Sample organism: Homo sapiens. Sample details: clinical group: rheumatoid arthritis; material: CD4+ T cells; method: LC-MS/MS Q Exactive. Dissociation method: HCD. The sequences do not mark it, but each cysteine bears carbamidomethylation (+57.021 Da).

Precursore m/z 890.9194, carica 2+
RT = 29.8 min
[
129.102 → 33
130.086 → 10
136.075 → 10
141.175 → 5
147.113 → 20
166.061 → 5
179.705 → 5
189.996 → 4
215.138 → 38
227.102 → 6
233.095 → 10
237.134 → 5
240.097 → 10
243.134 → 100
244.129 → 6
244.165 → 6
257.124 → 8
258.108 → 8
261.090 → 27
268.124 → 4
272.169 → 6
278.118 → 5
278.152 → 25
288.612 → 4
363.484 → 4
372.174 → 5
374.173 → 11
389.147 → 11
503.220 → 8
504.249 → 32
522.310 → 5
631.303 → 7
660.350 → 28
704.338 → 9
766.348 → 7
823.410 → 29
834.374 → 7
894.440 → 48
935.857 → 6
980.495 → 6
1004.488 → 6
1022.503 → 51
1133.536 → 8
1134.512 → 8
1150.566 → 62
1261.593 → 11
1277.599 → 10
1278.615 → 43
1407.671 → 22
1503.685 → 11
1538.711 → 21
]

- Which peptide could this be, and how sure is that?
  LEMEQQQAYRPEMK
Conf.: high

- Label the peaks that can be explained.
  y1-H2O (129.10), y1-NH3 (130.09), immonium Y (136.08), y1 (147.11), a2 (215.14), internal PE (227.10), internal EM-CO (233.10), internal EQ-H2O (240.10), b2 (243.13), internal QQ (257.12), internal EQ (258.11), internal EM (261.09), y2 (278.15), b3 (374.17), internal MEQ (389.15), b4 (503.22), y4 (504.25), y10-NH3^2 (631.30), y5 (660.35), y11^2 (704.34), y6 (823.41), y13^2 (834.37), y7 (894.44), y8-H2O (1004.49), y8 (1022.50), y9-NH3 (1133.54), y9 (1150.57), y10-NH3 (1261.59), b10 (1277.60), y10 (1278.62), y11 (1407.67), b12 (1503.69), y12 (1538.71)

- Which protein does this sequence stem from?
  Heterogeneous nuclear ribonucleoprotein U-like protein 1 (HNRNPUL1, Q9BUJ2), residues 129 to 142.